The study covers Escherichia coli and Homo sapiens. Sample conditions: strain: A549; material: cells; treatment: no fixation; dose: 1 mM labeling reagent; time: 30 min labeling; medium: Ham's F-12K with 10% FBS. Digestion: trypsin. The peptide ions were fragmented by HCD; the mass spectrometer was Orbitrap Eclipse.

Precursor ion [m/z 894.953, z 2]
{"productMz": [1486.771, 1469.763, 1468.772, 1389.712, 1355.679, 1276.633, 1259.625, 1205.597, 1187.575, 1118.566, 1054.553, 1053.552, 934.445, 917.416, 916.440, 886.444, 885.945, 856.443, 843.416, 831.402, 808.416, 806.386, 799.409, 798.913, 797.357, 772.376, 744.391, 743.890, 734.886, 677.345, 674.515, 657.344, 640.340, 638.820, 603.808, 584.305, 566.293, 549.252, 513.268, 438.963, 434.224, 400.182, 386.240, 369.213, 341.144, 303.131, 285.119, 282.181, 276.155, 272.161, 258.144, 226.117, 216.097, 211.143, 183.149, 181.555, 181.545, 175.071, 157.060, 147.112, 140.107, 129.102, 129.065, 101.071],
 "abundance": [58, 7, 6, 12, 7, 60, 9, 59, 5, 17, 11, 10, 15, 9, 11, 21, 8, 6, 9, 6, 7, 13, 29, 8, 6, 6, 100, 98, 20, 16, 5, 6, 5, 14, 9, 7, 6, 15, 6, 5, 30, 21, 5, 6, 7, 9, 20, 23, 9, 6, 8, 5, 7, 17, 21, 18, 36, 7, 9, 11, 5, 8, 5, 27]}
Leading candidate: SSQPLASK(prop)QEKDGTEK
Match probability: 0.90
Matched intensity: 83%
Backbone bonds with an ion: 13 of 15
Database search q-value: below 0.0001
From protein: High mobility group protein HMG-I/HMG-Y (HMGA1, P17096)
Species: Homo sapiens
Measured neutral mass: 1787.891 Da
Residues whose order the peaks leave open: G13-T14
Peak annotations: 147.112 [y1], 276.155 [y2], 434.224 [y4], 549.252 [y5], 677.345 [y6], 806.386 [y7], 934.445 [y8], 1118.566 [y9], 1205.597 [y10], 1276.633 [y11], 638.820 [y11^2], 1389.712 [y12], 1486.771 [y13], 743.890 [y13^2], 175.071 [b2], 303.131 [b3], 400.182 [b4], 513.268 [b5], 584.305 [b6], 1355.679 [b12], 129.102 [y1-H2O], 258.144 [y2-H2O], 916.440 [y8-H2O], 917.416 [y8-NH3], 1468.772 [y13-H2O], 734.886 [y13-H2O^2], 798.913 [y14-H2O^2], 799.409 [y14-NH3^2], 157.060 [b2-H2O], 285.119 [b3-H2O], 566.293 [b6-H2O], 885.945 [precursor-H2O^2], 886.444 [precursor-NH3^2], 183.149 [internal PL-CO], 211.143 [internal PL], 216.097 [internal SQ], 226.117 [internal QP], 272.161 [internal SK(prop)], 282.181 [internal PLA], 369.213 [internal PLAS], 101.071 [imm(Q)], 744.391 [y13^2 13C], 1469.763 [y13-H2O 13C]